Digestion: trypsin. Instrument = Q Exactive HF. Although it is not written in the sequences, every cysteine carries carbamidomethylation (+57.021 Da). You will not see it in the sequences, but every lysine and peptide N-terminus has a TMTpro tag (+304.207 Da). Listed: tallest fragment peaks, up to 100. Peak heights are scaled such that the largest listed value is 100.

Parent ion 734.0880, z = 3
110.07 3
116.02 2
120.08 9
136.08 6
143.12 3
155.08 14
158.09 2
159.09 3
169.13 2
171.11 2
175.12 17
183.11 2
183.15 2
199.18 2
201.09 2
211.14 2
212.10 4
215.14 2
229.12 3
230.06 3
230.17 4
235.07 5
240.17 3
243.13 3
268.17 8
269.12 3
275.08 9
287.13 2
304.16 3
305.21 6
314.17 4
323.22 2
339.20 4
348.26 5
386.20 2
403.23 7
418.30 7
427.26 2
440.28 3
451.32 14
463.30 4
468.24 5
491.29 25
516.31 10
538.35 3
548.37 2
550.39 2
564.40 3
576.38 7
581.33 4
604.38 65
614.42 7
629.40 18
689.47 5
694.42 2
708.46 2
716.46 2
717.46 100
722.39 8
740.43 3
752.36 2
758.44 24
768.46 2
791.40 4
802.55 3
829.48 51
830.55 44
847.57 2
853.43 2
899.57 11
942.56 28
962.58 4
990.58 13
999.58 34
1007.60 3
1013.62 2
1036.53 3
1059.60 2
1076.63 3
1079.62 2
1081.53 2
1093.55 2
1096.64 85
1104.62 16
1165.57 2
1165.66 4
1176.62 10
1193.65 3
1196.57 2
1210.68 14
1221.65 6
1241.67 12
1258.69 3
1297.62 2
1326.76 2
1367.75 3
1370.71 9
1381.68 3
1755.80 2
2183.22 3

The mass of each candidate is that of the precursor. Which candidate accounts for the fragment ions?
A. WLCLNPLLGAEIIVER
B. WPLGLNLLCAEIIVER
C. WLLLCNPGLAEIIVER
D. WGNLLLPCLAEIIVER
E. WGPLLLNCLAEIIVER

C, namely WLLLCNPGLAEIIVER. b and y ions matched: 10 for A, 8 for B, 19 for C, 10 for D and 10 for E.

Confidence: firm
Fragment matches: 175.12 is y1, 304.16 is y2, 403.23 is y3, 516.31 is y4, 629.40 is y5, 758.44 is y6, 829.48 is y7, 942.56 is y8, 999.58 is y9, 1096.64 is y10, 1210.68 is y11, 1370.71 is y12, 491.29 is b1, 604.38 is b2, 717.46 is b3, 830.55 is b4, 990.58 is b5, 1104.62 is b6, 1258.69 is b8, 158.09 is y1-NH3, 287.13 is y2-NH3, 386.20 is y3-NH3, 740.43 is y6-H2O, 1079.62 is y10-NH3, 1193.65 is y11-NH3, 1241.67 is b8-NH3, 463.30 is a1, 576.38 is a2, 689.47 is a3, 802.55 is a4, 962.58 is a5, 1076.63 is a6, 143.12 is GL-CO internal, 155.08 is PG internal, 171.11 is GL internal, 201.09 is AE internal, 212.10 is NP internal, 215.14 is EI-CO internal, 229.12 is VE internal, 243.13 is EI internal, 268.17 is PGL internal, 269.12 is NPG internal, 275.08 is CN internal, 314.17 is LAE internal, 339.20 is PGLA internal, 427.26 is LAEI internal, 468.24 is PGLAE internal, 581.33 is PGLAEI internal, 159.09 is immonium W, 305.21 is cleaved tag